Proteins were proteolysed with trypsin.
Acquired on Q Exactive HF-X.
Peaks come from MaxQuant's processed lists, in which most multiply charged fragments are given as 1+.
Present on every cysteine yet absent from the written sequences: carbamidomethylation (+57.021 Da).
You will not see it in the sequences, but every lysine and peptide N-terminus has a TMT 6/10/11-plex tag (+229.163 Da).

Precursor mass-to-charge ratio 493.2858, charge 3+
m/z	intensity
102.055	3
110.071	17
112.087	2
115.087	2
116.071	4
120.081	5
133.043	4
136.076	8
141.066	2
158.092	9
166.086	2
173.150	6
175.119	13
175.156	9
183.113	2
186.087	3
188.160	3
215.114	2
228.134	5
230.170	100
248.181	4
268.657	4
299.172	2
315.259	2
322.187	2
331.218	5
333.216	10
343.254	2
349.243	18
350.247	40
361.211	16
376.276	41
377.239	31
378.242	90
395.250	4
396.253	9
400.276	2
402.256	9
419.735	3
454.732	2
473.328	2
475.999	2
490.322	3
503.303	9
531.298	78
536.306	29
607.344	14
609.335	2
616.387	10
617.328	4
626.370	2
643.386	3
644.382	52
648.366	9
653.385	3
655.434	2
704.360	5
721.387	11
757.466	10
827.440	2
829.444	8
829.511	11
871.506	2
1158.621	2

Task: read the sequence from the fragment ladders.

The precursor ion (m/z 493.2858, charge 3+) has a neutral mass of 1476.836 Da.

y fragments, read from the C-terminus, starting with one water and one proton (19.018):
y1 376.276: +357.258 = K(+229.16)
y2 536.306: +160.030 = C(+57.02)
y3 607.344: +71.038 = A
y4 721.387: +114.043 = N
Interval from the last y ion to the full peptide (MH+): 756.46 = an open gap

b-ion series, N-terminus onward, starting at 1.007 (a proton):
b1 331.218: +330.211 = T with the terminal +229.16
b2 402.256: +71.038 = A
b3 531.298: +129.042 = E
b4 644.382: +113.084 = L/I
b5 757.466: +113.084 = L/I
b6 871.506: +114.040 = N
Going from the last b ion to the whole peptide (MH+ minus water): 588.33 = an open gap

TAELLNACK matches; calculated mass 1476.838 Da. Caveat: nothing in these steps tells L from I.

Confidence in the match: 0.99
Peak labels:
  230.170 cleaved tag
  531.298 b3+
  644.382 b4+
  376.276 y1+
  536.306 y2+
  607.344 y3+
  721.387 y4+
  616.387 a4+
  757.466 b5+
  402.256 b2+
  503.303 a3+
  704.360 y4-NH3+
  331.218 b1+
  268.657 y2++
  133.043 imm C(cam)
  102.055 imm E
  626.370 b4-H2O+
  299.172 int(LNA)
  871.506 b6+